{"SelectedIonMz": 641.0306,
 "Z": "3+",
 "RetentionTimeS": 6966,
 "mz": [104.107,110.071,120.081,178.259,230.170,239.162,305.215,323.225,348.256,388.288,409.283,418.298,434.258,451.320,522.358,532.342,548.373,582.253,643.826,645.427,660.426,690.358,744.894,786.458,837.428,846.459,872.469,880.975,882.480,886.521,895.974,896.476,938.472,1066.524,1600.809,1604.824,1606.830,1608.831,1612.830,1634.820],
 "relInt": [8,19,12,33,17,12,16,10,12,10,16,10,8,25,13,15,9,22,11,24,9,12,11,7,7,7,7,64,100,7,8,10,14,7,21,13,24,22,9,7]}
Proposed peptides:
1. (tmtpro)-EVMQMLVELAK(tmtpro), carrying a sodium ion in place of a proton (+21.982 Da) at an undetermined site (prob. 0.40)
Precursor neutral mass: 1920.070 Da
Ion assignments: 451.32 -> y1 | 522.36 -> y2 | 786.46 -> y4 | 434.26 -> b1 | 305.22 -> tag ion

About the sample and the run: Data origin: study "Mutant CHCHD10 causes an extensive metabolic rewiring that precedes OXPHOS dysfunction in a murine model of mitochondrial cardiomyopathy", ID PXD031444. Origin (species): Mus musculus. Proteins were cut into peptides with trypsin. MS/MS on Orbitrap Fusion Lumos, fragmentation by HCD.